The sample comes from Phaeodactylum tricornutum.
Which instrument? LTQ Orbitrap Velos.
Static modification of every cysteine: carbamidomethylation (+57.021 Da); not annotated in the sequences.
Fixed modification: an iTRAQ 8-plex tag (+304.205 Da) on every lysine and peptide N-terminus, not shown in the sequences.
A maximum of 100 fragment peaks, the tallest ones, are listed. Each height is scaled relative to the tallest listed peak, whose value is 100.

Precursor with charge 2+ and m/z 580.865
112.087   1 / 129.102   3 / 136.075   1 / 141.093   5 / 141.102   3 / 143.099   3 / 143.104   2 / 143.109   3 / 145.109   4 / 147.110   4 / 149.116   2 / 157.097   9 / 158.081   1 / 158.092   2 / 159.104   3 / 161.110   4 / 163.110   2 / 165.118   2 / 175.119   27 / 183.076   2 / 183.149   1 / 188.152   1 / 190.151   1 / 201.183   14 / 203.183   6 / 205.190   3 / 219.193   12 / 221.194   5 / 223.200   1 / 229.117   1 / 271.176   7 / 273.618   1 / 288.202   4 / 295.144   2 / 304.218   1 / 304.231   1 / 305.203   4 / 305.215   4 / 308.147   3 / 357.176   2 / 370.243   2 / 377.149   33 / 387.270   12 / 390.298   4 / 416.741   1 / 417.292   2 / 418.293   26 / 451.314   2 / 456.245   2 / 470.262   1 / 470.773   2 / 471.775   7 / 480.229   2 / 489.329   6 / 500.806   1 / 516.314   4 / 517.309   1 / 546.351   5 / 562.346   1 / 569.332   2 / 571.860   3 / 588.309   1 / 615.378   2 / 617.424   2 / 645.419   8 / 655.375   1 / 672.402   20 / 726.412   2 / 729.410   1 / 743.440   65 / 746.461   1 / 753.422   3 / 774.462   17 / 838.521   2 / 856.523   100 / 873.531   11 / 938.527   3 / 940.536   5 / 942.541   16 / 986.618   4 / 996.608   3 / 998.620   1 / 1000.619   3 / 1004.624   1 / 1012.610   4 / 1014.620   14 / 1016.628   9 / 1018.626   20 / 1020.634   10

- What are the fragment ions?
  175.119 -> y1 +R, 288.202 -> y2 +L, 387.270 -> y3 +V, 516.314 -> y4 +E, 615.378 -> y5 +V, 672.402 -> y6 +G, 743.440 -> y7 +A, 418.293 -> b1 +I, 489.329 -> b2 +A, 546.351 -> b3 +G, 645.419 -> b4 +V, 774.462 -> b5 +E, 873.531 -> b6 +V, 986.618 -> b7 +L, 158.092 -> y1-NH3, 271.176 -> y2-NH3, 370.243 -> y3-NH3, 655.375 -> y6-NH3, 726.412 -> y7-NH3, 390.298 -> a1, 617.424 -> a4, 746.461 -> a5, 571.860 -> prec-H2O++, 357.176 -> internal AGVE, 112.087 -> immonium R-NH3, 305.215 -> cleaved tag, 517.309 -> y4 13C

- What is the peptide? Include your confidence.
  * IAGVEVLR - 99%

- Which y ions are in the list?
  y1, y2, y3, y4, y5, y6 and y7.

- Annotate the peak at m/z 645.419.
  It is b4 at m/z 645.419: the first 4 residues (IAGV), charge 1+.

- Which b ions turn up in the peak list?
  b1, b2, b3, b4, b5, b6 and b7.